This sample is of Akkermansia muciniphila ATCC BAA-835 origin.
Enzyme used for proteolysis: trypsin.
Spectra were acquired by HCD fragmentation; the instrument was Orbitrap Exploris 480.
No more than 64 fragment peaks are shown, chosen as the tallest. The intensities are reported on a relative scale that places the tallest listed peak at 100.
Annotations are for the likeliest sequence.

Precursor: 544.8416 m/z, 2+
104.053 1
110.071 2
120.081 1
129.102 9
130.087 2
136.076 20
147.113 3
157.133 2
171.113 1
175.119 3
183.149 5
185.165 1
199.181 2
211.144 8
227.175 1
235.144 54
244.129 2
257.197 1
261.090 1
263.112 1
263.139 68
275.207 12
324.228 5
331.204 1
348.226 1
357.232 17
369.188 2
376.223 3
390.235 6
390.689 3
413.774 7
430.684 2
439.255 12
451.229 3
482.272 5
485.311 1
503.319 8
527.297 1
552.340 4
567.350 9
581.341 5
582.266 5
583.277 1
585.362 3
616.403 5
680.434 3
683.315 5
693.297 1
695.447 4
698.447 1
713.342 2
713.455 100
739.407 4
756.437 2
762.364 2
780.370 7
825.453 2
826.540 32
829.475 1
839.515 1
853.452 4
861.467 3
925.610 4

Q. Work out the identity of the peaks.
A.
147.113	y1
275.207	y2
390.235	y3
503.319	y4
616.403	y5
713.455	y6
357.232	y6^2+
826.540	y7
413.774	y7^2+
925.610	y8
263.139	b2
376.223	b3
129.102	y1-H2O
130.087	y1-NH3
257.197	y2-H2O
485.311	y4-H2O
695.447	y6-H2O
235.144	a2
348.226	a3
183.149	internal-IP-CO
199.181	internal-II-CO
211.144	internal-IP
227.175	internal-II
244.129	internal-DK
324.228	internal-IPI
439.255	internal-PIID
567.350	internal-PIIDK
136.076	imm. Y

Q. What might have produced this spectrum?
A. YVIPIIDKK [confident, 99%]
Another precursor seems to contribute: RPDLVTGNPTMFER, charge 3, m/z 544.94; its peaks: y1 175.119, b3 369.188, y3 451.229, b4 482.272, b5 581.341, y5 683.315, b7 739.407, y6 780.370, b8 853.452